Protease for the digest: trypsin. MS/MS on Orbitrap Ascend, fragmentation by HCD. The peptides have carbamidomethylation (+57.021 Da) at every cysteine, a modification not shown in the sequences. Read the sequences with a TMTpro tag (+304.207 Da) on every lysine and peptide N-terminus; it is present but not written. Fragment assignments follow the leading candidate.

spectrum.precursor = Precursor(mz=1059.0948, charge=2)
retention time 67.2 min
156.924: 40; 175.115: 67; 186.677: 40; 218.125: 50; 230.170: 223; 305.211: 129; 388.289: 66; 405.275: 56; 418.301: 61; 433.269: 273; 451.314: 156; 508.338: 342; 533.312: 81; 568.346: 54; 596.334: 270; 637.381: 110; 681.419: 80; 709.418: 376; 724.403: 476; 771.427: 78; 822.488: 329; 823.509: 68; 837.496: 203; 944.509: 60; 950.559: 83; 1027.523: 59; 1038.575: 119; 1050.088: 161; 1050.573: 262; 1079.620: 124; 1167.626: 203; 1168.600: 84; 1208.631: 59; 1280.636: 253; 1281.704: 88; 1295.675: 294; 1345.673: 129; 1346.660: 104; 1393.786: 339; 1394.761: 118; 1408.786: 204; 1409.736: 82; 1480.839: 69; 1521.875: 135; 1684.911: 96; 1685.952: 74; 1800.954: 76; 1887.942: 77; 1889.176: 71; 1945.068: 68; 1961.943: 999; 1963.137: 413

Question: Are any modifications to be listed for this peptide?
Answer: No, none to report.

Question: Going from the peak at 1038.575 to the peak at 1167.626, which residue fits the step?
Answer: Spacing 129.051 -> glutamate (E), residue mass 129.043.

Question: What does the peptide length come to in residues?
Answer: Peptide length = 13 residues.

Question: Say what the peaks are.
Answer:
y1 +K 451.314
y2 +G 508.338
y3 +E 637.381
y4 +S 724.403
y5 +I 837.496
y7 +EL 1079.620
y9 +SE 1295.675
y10 +I 1408.786
y11 +I 1521.875
y12 +Y 1684.911
b1 +Q 433.269
b2 +Y 596.334
b3 +I 709.418
b4 +I 822.488
b6 +SE 1038.575
b7 +E 1167.626
b9 +LI 1393.786
b10 +S 1480.839
a1 405.275
a2 568.346
a3 681.419
prec-18^2+ 1050.088
prec-17^2+ 1050.573
intact tag 305.211

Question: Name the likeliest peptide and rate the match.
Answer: {"QYIISEELISEGK": "99%"}